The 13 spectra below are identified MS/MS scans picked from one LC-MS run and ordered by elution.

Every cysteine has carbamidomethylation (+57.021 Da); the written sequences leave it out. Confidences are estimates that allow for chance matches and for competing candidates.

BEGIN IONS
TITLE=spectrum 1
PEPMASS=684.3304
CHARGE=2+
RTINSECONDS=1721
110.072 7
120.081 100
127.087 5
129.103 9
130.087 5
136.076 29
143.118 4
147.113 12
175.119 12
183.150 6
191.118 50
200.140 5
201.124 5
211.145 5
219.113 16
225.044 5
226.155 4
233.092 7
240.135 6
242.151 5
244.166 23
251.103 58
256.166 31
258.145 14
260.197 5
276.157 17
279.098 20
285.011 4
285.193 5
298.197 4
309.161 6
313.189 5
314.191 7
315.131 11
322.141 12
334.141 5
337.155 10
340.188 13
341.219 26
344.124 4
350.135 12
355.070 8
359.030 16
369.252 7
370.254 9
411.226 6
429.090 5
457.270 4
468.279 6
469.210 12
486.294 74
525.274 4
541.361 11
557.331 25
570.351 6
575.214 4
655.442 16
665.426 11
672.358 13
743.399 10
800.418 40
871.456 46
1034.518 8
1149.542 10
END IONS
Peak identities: [(147.113, "y1 +K"), (276.157, "y2 +E"), (486.294, "y4 +PI"), (557.331, "y5 +A"), (672.358, "y6 +D"), (743.399, "y7 +A"), (800.418, "y8 +G"), (871.456, "y9 +A"), (1034.518, "y10 +Y"), (1149.542, "y11 +N[+0.9840]"), (219.113, "b2 +FA"), (334.141, "b3 +N[+0.9840]"), (129.103, "y1-H2O"), (130.087, "y1-NH3"), (258.145, "y2-H2O"), (468.279, "y4-H2O"), (191.118, "a2"), (183.150, "int(PI-CO)"), (211.145, "int(PI)"), (251.103, "int(N[+0.9840]Y-CO)"), (279.098, "int(N[+0.9840]Y)"), (315.131, "int(AGAD)"), (340.188, "int(PIE)"), (350.135, "int(AN[+0.9840]Y)"), (411.226, "int(APIE)"), (120.081, "immonium F"), (136.076, "immonium Y")]
Possible identities:
#1 FAN[+0.9840]YAGADAPIEK (99%)
Chemical formula: C62H90N14O21; Monoisotopic mass: 1366.6405 Da; Share of listed intensity explained: 66%; Precursor neutral mass: 1366.646 Da; Residues the ladder does not order: F1-A2, P10-I11

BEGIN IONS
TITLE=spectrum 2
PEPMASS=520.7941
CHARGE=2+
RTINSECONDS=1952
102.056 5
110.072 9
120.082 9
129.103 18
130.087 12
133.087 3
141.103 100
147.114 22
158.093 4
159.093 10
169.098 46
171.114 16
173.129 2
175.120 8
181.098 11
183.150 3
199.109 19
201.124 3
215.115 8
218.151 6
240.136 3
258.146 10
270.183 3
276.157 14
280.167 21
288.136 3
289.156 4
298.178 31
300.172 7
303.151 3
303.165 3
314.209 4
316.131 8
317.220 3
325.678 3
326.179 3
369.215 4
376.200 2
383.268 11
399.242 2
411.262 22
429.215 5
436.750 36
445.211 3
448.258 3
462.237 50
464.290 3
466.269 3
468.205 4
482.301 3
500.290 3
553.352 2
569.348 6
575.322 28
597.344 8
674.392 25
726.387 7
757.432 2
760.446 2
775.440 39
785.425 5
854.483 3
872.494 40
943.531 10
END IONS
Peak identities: [(147.114, "y1 +K"), (276.157, "y2 +Q[+0.9840]"), (462.237, "y3 +W"), (575.322, "y4 +I"), (674.392, "y5 +V"), (775.440, "y6 +T"), (872.494, "y7 +P"), (436.750, "y7 2+"), (943.531, "y8 +A"), (169.098, "b2 +PA"), (466.269, "b5 +PTV"), (129.103, "y1-H2O"), (130.087, "y1-NH3"), (258.146, "y2-H2O"), (445.211, "y3-NH3"), (757.432, "y6-H2O"), (854.483, "y7-H2O"), (448.258, "b5-H2O"), (141.103, "a2"), (171.114, "int(PT-CO)"), (173.129, "int(TV-CO)"), (181.098, "int(PT-H2O)"), (199.109, "int(PT)"), (201.124, "int(TV)"), (280.167, "int(PTV-H2O)"), (288.136, "int(WQ[+0.9840]-CO)"), (298.178, "int(PTV)"), (300.172, "int(IW)"), (314.209, "int(TVI)"), (316.131, "int(WQ[+0.9840])"), (369.215, "int(APTV)"), (399.242, "int(VIW)"), (411.262, "int(PTVI)"), (429.215, "int(IWQ[+0.9840])"), (500.290, "int(TVIW)"), (597.344, "int(PTVIW)"), (726.387, "int(PTVIWQ[+0.9840])"), (159.093, "immonium W")]
Possible identities:
#1 PAPTVIWQ[+0.9840]K (99%)
Chemical formula: C50H77N11O13; Monoisotopic mass: 1039.5702 Da; Share of listed intensity explained: 85%; Precursor neutral mass: 1039.574 Da; Residues the ladder does not order: none

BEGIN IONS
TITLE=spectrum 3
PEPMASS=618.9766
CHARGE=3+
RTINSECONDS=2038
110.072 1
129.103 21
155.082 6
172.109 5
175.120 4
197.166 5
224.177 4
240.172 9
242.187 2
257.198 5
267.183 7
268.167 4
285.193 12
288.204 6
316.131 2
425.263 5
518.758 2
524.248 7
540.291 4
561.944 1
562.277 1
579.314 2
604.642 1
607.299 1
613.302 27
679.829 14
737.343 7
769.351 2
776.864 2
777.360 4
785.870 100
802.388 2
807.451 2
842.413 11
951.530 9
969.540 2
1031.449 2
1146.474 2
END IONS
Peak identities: [(175.120, "y1 +R"), (425.263, "y3 +IH"), (540.291, "y4 +D"), (802.388, "y6 +FD"), (679.829, "y11 2+"), (737.343, "y12 2+ +D"), (785.870, "y13 2+ +P"), (524.248, "y13 3+"), (842.413, "y14 2+ +I"), (561.944, "y14 3+"), (172.109, "b1 +[+43.0058]-K"), (285.193, "b2 +I"), (776.864, "y13-H2O 2+"), (777.360, "y13-NH3 2+"), (267.183, "b2-H2O"), (268.167, "b2-NH3"), (518.758, "b9-NH3 2+"), (257.198, "a2"), (613.302, "p-NH3 3+"), (110.072, "immonium H"), (562.277, "y14 3+ isotope")]
Possible identities:
#1 [+43.0058]-KIPDGERVDFDDIHR (99%)
Chemical formula: C79H123N25O27; Monoisotopic mass: 1853.9020 Da; Share of listed intensity explained: 75%; Precursor neutral mass: 1853.908 Da; Residues the ladder does not order: G5-D9, F10-D11, I13-H14

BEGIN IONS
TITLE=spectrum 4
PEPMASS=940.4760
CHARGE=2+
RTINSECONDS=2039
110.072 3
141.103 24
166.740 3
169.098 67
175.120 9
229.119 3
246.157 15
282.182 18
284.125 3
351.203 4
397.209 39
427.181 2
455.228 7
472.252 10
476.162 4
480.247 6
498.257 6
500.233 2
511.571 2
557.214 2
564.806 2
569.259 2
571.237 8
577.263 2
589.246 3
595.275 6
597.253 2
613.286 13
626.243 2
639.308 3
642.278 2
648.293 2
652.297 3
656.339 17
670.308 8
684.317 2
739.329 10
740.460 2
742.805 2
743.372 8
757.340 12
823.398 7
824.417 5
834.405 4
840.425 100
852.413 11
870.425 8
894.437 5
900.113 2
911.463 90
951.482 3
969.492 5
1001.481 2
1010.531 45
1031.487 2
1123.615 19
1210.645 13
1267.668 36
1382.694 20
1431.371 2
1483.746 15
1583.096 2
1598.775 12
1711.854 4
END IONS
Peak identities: [(175.120, "y1 +R"), (246.157, "y2 +A"), (472.252, "y4 +PE"), (656.339, "y6 +PS"), (743.372, "y7 +S"), (840.425, "y8 +P"), (911.463, "y9 +A"), (1010.531, "y10 +V"), (1123.615, "y11 +L"), (1210.645, "y12 +S"), (1267.668, "y13 +G"), (1382.694, "y14 +N[+0.9840]"), (1483.746, "y15 +T"), (1598.775, "y16 +D"), (1711.854, "y17 +L"), (169.098, "b2 +PA"), (282.182, "b3 +L"), (397.209, "b4 +D"), (498.257, "b5 +T"), (613.286, "b6 +N[+0.9840]"), (670.308, "b7 +G"), (757.340, "b8 +S"), (870.425, "b9 +L"), (969.492, "b10 +V"), (455.228, "y4-NH3"), (639.308, "y6-NH3"), (823.398, "y8-NH3"), (894.437, "y9-NH3"), (480.247, "b5-H2O"), (595.275, "b6-H2O"), (652.297, "b7-H2O"), (739.329, "b8-H2O"), (852.413, "b9-H2O"), (951.482, "b10-H2O"), (141.103, "a2"), (229.119, "int(LD)")]
Possible identities:
#1 PALDTN[+0.9840]GSLVAPSPSPEAR (99%)
Chemical formula: C80H130N22O30; Monoisotopic mass: 1878.9323 Da; Share of listed intensity explained: 90%; Precursor neutral mass: 1878.937 Da; Residues the ladder does not order: P1-A2, P14-S15, P16-E17

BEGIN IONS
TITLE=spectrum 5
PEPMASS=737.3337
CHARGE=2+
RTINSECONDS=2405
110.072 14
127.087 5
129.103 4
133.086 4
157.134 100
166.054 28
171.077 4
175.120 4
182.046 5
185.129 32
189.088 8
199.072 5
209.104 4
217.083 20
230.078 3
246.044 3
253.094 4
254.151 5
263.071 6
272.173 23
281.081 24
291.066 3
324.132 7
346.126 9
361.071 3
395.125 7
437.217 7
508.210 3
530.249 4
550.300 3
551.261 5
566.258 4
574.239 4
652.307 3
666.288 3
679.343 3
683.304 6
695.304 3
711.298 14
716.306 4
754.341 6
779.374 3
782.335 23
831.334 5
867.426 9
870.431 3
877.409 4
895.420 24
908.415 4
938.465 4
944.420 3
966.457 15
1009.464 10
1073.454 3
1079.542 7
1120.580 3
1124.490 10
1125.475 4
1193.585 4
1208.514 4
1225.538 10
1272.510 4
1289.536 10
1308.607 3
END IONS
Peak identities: [(166.054, "y1 +M[+15.9949]"), (281.081, "y2 +D"), (395.125, "y3 +N"), (508.210, "y4 +L"), (716.306, "y6 +HA"), (831.334, "y7 +D"), (944.420, "y8 +L"), (1073.454, "y9 +E"), (1289.536, "y11 +SE"), (185.129, "b2 +AI"), (530.249, "b5 +SEE"), (895.420, "b8 +LDH"), (966.457, "b9 +A"), (1079.542, "b10 +L"), (1193.585, "b11 +N"), (1308.607, "b12 +D"), (217.083, "y2-CH4SO"), (263.071, "y2-H2O"), (652.307, "y6-CH4SO"), (1009.464, "y9-CH4SO"), (1225.538, "y11-CH4SO"), (1272.510, "y11-NH3"), (254.151, "b3-H2O"), (877.409, "b8-H2O"), (157.134, "a2"), (867.426, "a8"), (938.465, "a9"), (209.104, "int(HA)"), (230.078, "int(ND)"), (253.094, "int(DH)"), (324.132, "int(DHA)"), (346.126, "int(SEE)"), (437.217, "int(LDHA)"), (110.072, "immonium H")]
Possible identities:
#1 AISEELDHALNDM[+15.9949] (99%)
Chemical formula: C60H96N16O25S; Monoisotopic mass: 1472.6453 Da; Share of listed intensity explained: 69%; Precursor neutral mass: 1472.653 Da; Residues the ladder does not order: A1-I2, S3-E4

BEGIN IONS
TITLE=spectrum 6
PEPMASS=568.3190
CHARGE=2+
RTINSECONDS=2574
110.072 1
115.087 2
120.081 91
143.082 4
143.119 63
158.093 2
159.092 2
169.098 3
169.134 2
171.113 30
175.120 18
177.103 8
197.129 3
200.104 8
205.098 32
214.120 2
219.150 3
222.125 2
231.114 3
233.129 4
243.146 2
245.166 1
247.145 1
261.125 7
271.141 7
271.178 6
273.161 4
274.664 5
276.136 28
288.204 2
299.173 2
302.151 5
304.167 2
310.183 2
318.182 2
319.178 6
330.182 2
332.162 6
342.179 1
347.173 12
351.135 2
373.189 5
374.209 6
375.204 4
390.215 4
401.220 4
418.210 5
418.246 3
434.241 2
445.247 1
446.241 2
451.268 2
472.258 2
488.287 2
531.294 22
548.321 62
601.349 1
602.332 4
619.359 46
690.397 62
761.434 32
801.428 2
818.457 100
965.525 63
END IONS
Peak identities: [(175.120, "y1 +R"), (288.204, "y2 +L"), (451.268, "y3 +Y"), (548.321, "y4 +P"), (619.359, "y5 +A"), (310.183, "y5 2+"), (690.397, "y6 +A"), (761.434, "y7 +A"), (818.457, "y8 +G"), (965.525, "y9 +F"), (171.113, "b2 +AV"), (318.182, "b3 +F"), (375.204, "b4 +G"), (446.241, "b5 +A"), (158.093, "y1-NH3"), (271.178, "y2-NH3"), (434.241, "y3-NH3"), (531.294, "y4-NH3"), (602.332, "y5-NH3"), (801.428, "y8-NH3"), (401.220, "y8-NH3 2+"), (143.119, "a2"), (418.246, "a5"), (115.087, "int(AA-CO)"), (143.082, "int(AA)"), (169.098, "int(AP)"), (177.103, "int(FG-CO)"), (200.104, "int(GAA)"), (205.098, "int(FG)"), (214.120, "int(AAA)"), (219.150, "int(VF-CO)"), (233.129, "int(PY-CO)"), (247.145, "int(VF)"), (261.125, "int(PY)"), (271.141, "int(GAAA)"), (276.136, "int(FGA)"), (304.167, "int(VFG)"), (332.162, "int(APY)"), (347.173, "int(FGAA)"), (374.209, "int(PYL)"), (445.247, "int(APYL)"), (120.081, "immonium F")]
Possible identities:
#1 AVFGAAAPYLR (99%)
Chemical formula: C54H82N14O13; Monoisotopic mass: 1134.6186 Da; Share of listed intensity explained: 92%; Precursor neutral mass: 1134.623 Da; Residues the ladder does not order: A1-V2

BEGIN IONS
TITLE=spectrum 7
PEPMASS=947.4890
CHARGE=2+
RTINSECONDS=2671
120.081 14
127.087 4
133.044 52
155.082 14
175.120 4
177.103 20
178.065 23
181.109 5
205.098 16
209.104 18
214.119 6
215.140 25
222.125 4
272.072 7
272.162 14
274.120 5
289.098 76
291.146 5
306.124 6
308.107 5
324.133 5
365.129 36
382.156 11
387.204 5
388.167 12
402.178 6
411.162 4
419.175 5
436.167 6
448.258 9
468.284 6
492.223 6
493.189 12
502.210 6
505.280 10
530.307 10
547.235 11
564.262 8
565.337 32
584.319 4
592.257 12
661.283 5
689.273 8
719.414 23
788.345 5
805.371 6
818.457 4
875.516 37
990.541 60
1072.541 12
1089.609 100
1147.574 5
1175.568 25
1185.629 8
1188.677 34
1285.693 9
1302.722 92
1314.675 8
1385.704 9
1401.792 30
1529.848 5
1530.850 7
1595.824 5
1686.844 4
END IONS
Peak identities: [(215.140, "y2 +PV"), (272.162, "y3 +G"), (468.284, "y5 +PV"), (565.337, "y6 +P"), (719.414, "y8 +PG"), (875.516, "y9 +R"), (990.541, "y10 +D"), (1089.609, "y11 +V"), (1188.677, "y12 +V"), (1302.722, "y13 +N"), (1401.792, "y14 +V"), (1529.848, "y15 +Q"), (205.098, "b2 +GF"), (365.129, "b3 +C"), (493.189, "b4 +Q"), (592.257, "b5 +V"), (805.371, "b7 +NV"), (1175.568, "b10 +VDR"), (1285.693, "y13-NH3"), (689.273, "b6-NH3"), (788.345, "b7-NH3"), (177.103, "a2"), (564.262, "a5"), (1147.574, "a10"), (127.087, "int(PG-CO)"), (155.082, "int(PG)"), (214.119, "int(VN)"), (289.098, "int(CQ)"), (308.107, "int(FC)"), (388.167, "int(CQV)"), (436.167, "int(FCQ)"), (448.258, "int(PGPPV)"), (502.210, "int(CQVN)"), (505.280, "int(PGPPVG)"), (120.081, "immonium F"), (133.044, "immonium C(cam)"), (1530.850, "y15 isotope")]
Possible identities:
#1 GFCQVNVVDRPGPPVGPV (99%)
Chemical formula: C84H132N24O24S; Monoisotopic mass: 1892.9567 Da; Share of listed intensity explained: 81%; Precursor neutral mass: 1892.963 Da; Residues the ladder does not order: G1-F2, P11-G12, P14-V15, P17-V18

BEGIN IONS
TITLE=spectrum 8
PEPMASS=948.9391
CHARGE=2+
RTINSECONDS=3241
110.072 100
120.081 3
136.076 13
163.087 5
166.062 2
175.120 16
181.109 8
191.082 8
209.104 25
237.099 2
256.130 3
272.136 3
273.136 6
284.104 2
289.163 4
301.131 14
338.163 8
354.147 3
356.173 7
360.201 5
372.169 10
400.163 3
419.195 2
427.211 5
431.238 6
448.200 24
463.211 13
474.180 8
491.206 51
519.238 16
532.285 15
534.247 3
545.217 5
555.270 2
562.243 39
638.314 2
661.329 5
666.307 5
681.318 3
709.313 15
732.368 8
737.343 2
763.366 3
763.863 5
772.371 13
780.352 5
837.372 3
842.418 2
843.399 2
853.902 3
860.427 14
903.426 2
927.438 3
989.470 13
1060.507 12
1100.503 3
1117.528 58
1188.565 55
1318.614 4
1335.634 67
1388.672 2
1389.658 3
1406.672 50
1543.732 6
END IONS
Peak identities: [(175.120, "y1 +R"), (289.163, "y2 +N"), (360.201, "y3 +A"), (431.238, "y4 +A"), (532.285, "y5 +T"), (661.329, "y6 +E"), (732.368, "y7 +A"), (860.427, "y8 +Q"), (989.470, "y9 +E"), (1060.507, "y10 +A"), (1117.528, "y11 +G"), (1188.565, "y12 +A"), (1335.634, "y13 +F"), (1406.672, "y14 +A"), (1543.732, "y15 +H"), (772.371, "y15 2+"), (853.902, "y16 2+ +Y"), (191.082, "b1 +[+43.0058]-F"), (354.147, "b2 +Y"), (491.206, "b3 +H"), (562.243, "b4 +A"), (709.313, "b5 +F"), (780.352, "b6 +A"), (837.372, "b7 +G"), (272.136, "y2-NH3"), (842.418, "y8-H2O"), (843.399, "y8-NH3"), (1100.503, "y11-NH3"), (1318.614, "y13-NH3"), (1388.672, "y14-H2O"), (1389.658, "y14-NH3"), (763.366, "y15-H2O 2+"), (763.863, "y15-NH3 2+"), (163.087, "a1"), (463.211, "a3"), (534.247, "a4"), (681.318, "a5"), (181.109, "int(HA-CO)"), (209.104, "int(HA)"), (273.136, "int(YH-CO)"), (301.131, "int(YH)"), (356.173, "int(HAF)"), (372.169, "int(YHA)"), (427.211, "int(HAFA)"), (519.238, "int(YHAF)"), (110.072, "immonium H"), (120.081, "immonium F"), (136.076, "immonium Y")]
Possible identities:
#1 [+43.0058]-FYHAFAGAEQAETAANR (99%)
Chemical formula: C83H117N25O27; Monoisotopic mass: 1895.8551 Da; Share of listed intensity explained: 91%; Precursor neutral mass: 1895.864 Da; Residues the ladder does not order: none

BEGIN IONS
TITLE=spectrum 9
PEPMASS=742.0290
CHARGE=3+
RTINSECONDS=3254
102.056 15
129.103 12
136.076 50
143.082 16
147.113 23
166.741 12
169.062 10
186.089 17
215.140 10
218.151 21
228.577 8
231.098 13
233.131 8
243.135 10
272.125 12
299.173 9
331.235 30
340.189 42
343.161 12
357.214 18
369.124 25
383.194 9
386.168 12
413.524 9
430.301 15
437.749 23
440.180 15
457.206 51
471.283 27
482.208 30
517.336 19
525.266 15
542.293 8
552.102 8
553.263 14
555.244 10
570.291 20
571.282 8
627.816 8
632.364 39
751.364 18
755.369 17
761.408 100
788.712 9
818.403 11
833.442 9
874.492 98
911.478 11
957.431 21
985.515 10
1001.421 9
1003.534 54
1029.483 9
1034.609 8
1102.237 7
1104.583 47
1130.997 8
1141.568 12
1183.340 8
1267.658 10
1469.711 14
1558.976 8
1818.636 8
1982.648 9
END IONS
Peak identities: [(147.113, "y1 +K"), (218.151, "y2 +A"), (331.235, "y3 +L"), (430.301, "y4 +V"), (517.336, "y5 +S"), (632.364, "y6 +D"), (761.408, "y7 +E"), (874.492, "y8 +I"), (437.749, "y8 2+"), (1003.534, "y9 +E"), (1104.583, "y10 +T"), (1267.658, "y11 +Y"), (1469.711, "y13 +SD"), (143.082, "b2 +AA"), (272.125, "b3 +E"), (386.168, "b4 +N"), (457.206, "b5 +A"), (570.291, "b6 +I"), (755.369, "b8 +GQ"), (957.431, "b10 +SD"), (129.103, "y1-H2O"), (985.515, "y9-H2O"), (440.180, "b5-NH3"), (553.263, "b6-NH3"), (542.293, "a6"), (186.089, "int(NA)"), (215.140, "int(EI-CO)"), (231.098, "int(TE)"), (243.135, "int(EI)"), (299.173, "int(NAI)"), (102.056, "immonium E"), (136.076, "immonium Y")]
Possible identities:
#1 AAENAIGQSDYTEIEDSVLAK (99%)
Chemical formula: C94H150N24O38; Monoisotopic mass: 2223.0543 Da; Share of listed intensity explained: 67%; Precursor neutral mass: 2223.065 Da; Residues the ladder does not order: G7-Q8, S9-D10

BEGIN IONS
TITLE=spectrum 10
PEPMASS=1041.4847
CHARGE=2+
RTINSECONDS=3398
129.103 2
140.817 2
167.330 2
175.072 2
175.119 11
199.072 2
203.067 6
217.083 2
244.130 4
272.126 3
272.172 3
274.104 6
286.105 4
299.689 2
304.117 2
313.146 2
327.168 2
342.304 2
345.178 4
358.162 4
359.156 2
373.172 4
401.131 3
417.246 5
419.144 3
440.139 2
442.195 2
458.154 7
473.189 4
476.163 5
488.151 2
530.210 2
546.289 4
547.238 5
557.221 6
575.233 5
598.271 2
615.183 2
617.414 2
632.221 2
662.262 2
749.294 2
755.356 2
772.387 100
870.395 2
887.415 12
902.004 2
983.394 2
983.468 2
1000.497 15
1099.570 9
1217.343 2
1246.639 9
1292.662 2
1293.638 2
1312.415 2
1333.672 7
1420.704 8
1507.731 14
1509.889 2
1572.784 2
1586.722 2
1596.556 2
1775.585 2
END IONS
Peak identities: [(175.119, "y1 +R"), (417.246, "y3 +LE"), (546.289, "y4 +E"), (772.387, "y6 +PE"), (887.415, "y7 +D"), (1000.497, "y8 +L"), (1099.570, "y9 +V"), (1246.639, "y10 +F"), (1333.672, "y11 +S"), (1420.704, "y12 +S"), (1507.731, "y13 +S"), (203.067, "b2 +SD"), (304.117, "b3 +T"), (419.144, "b4 +D"), (476.163, "b5 +G"), (575.233, "b6 +V"), (662.262, "b7 +S"), (749.294, "b8 +S"), (983.394, "b10 +SF"), (755.356, "y6-NH3"), (870.395, "y7-NH3"), (983.468, "y8-NH3"), (286.105, "b3-H2O"), (401.131, "b4-H2O"), (458.154, "b5-H2O"), (557.221, "b6-H2O"), (175.072, "a2"), (547.238, "a6"), (199.072, "int(DT-H2O)"), (217.083, "int(DT)"), (244.130, "int(GVS)"), (272.126, "int(DGV)"), (274.104, "int(TDG)"), (359.156, "int(DGVS)"), (373.172, "int(TDGV)"), (598.271, "int(PEELE)")]
Possible identities:
#1 SDTDGVSSSFVLDPEELER (99%)
Chemical formula: C87H136N22O37; Monoisotopic mass: 2080.9437 Da; Share of listed intensity explained: 83%; Precursor neutral mass: 2080.955 Da; Residues the ladder does not order: S1-D2, P14-E15, L17-E18

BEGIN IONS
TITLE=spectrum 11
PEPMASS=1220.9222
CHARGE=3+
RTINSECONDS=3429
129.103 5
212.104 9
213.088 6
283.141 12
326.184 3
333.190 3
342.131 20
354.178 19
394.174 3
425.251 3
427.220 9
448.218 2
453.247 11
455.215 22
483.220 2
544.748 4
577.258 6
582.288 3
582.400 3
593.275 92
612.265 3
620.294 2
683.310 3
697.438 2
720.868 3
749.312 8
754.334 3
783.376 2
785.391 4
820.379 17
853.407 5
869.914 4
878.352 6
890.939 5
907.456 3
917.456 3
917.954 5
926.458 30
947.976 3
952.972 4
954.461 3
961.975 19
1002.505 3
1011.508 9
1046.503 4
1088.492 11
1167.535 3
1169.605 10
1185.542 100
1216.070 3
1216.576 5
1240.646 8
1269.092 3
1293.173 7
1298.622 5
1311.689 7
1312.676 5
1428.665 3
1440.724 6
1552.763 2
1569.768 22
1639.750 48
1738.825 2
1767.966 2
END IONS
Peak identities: [(333.190, "y3 +ASR"), (448.218, "y4 +D"), (577.258, "y5 +E"), (749.312, "y7 +GD"), (878.352, "y8 +E"), (1088.492, "y10 +PL"), (544.748, "y10 2+"), (1185.542, "y11 +P"), (593.275, "y11 2+"), (1298.622, "y12 +I"), (1639.750, "y15 +PDE"), (820.379, "y15 2+"), (1738.825, "y16 +V"), (869.914, "y16 2+"), (1046.503, "y20 2+"), (582.400, "b6"), (1169.605, "b11"), (1240.646, "b12 +A"), (1311.689, "b13 +A"), (1440.724, "b14 +E"), (720.868, "b14 2+"), (1569.768, "b15 +E"), (785.391, "b15 2+"), (890.939, "b17 2+ +PN"), (926.458, "b18 2+ +A"), (961.975, "b19 2+ +A"), (1011.508, "b20 2+ +V"), (1167.535, "y11-H2O"), (917.456, "b18-H2O 2+"), (952.972, "b19-H2O 2+"), (1002.505, "b20-H2O 2+"), (212.104, "int(PN)"), (213.088, "int(PD)"), (283.141, "int(PNA)"), (342.131, "int(PDE)"), (354.178, "int(PNAA)"), (453.247, "int(PNAAV)"), (455.215, "int(PDEI)"), (917.954, "b18-H2O 2+ isotope")]
Possible identities:
#1 KLGLGIDEDEVAAEEPNAAVPDEIPPLEGDEDASR (99%)
Chemical formula: C155H246N40O62; Monoisotopic mass: 3659.7326 Da; Share of listed intensity explained: 86%; Precursor neutral mass: 3659.745 Da; Residues the ladder does not order: K1-I6, D7-V11, P16-N17, P21-E23, P26-L27, G29-D30, A33-R35

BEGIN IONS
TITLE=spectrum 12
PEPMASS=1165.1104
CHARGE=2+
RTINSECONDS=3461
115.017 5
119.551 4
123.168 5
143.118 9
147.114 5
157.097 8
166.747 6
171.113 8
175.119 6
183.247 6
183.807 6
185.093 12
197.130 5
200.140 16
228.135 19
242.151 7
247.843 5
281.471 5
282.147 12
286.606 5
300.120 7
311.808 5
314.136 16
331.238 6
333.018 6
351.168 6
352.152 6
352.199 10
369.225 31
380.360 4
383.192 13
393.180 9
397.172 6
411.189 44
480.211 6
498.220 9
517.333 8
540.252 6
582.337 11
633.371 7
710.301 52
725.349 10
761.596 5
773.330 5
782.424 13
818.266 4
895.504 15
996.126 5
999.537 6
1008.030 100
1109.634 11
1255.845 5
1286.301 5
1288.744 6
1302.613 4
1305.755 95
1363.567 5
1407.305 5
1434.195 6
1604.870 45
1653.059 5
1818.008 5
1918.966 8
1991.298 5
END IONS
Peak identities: [(175.119, "y1 +R"), (369.225, "y3 +PP"), (582.337, "y5 +NV"), (782.424, "y7 +AE"), (895.504, "y8 +L"), (1109.634, "y10 +TI"), (1305.755, "y12 +PV"), (1604.870, "y15 +PSD"), (1008.030, "y19 2+"), (228.135, "b2 +NI"), (725.349, "b7"), (352.199, "y3-NH3"), (200.140, "a2"), (157.097, "int(SP-CO)"), (185.093, "int(SP)"), (197.130, "int(PV)"), (282.147, "int(SPP)"), (300.120, "int(PSD)"), (314.136, "int(PSE)"), (397.172, "int(PSDP)"), (411.189, "int(PPSE)"), (498.220, "int(PSEPS)")]
Possible identities:
#1 NISPPSEPSDPVTILAENVPPR (90%)
Chemical formula: C102H165N27O35; Monoisotopic mass: 2328.1961 Da; Share of listed intensity explained: 63%; Precursor neutral mass: 2328.206 Da; Residues the ladder does not order: N1-I2, P4-E7, P8-D10, P11-V12, T13-I14, A16-E17, N18-V19

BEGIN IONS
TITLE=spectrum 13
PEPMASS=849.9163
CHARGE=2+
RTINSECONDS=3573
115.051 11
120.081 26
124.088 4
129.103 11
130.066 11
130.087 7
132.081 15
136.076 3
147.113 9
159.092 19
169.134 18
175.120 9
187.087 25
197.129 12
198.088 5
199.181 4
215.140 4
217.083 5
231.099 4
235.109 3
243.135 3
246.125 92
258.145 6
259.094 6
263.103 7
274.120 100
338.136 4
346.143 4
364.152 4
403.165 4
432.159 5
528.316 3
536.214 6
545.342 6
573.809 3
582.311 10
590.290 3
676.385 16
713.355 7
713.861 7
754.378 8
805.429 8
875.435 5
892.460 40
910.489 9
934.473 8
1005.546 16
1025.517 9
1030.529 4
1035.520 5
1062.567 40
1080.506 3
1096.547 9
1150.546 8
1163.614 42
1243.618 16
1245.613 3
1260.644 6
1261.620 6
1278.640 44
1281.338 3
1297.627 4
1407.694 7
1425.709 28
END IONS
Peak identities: [(147.113, "y1 +K"), (545.342, "y4 +RLE"), (676.385, "y5 +M"), (805.429, "y6 +E"), (892.460, "y7 +S"), (1005.546, "y8 +L"), (1062.567, "y9 +G"), (1163.614, "y10 +T"), (582.311, "y10 2+"), (1278.640, "y11 +D"), (1425.709, "y12 +F"), (713.355, "y12 2+"), (274.120, "b2 +SW"), (536.214, "b4 +FD"), (129.103, "y1-H2O"), (130.087, "y1-NH3"), (258.145, "y2-H2O"), (528.316, "y4-NH3"), (875.435, "y7-NH3"), (1261.620, "y11-NH3"), (1407.694, "y12-H2O"), (246.125, "a2"), (215.140, "int(LE-CO)"), (217.083, "int(DT)"), (235.109, "int(FD-CO)"), (243.135, "int(LE)"), (263.103, "int(FD)"), (346.143, "int(FDT-H2O)"), (364.152, "int(FDT)"), (120.081, "immonium F"), (159.092, "immonium W"), (713.861, "y12 2+ isotope")]
Possible identities:
#1 SWFDTGLSEMRLEK (99%)
Chemical formula: C75H115N19O24S; Monoisotopic mass: 1697.8083 Da; Share of listed intensity explained: 71%; Precursor neutral mass: 1697.818 Da; Residues the ladder does not order: S1-W2, R11-E13

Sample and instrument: Sample from Homo sapiens. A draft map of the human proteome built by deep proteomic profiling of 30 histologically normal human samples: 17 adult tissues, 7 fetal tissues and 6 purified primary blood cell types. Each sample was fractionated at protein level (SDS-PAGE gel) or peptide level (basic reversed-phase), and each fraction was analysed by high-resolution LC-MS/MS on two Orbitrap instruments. Recorded for this sample: clinical group: histologically normal; time: adult; material: heart; extract: basic reversed-phase peptide fractionation; method: basic reversed-phase fractionation, LTQ Orbitrap Velos; fraction: 26. MS/MS fragmentation: HCD.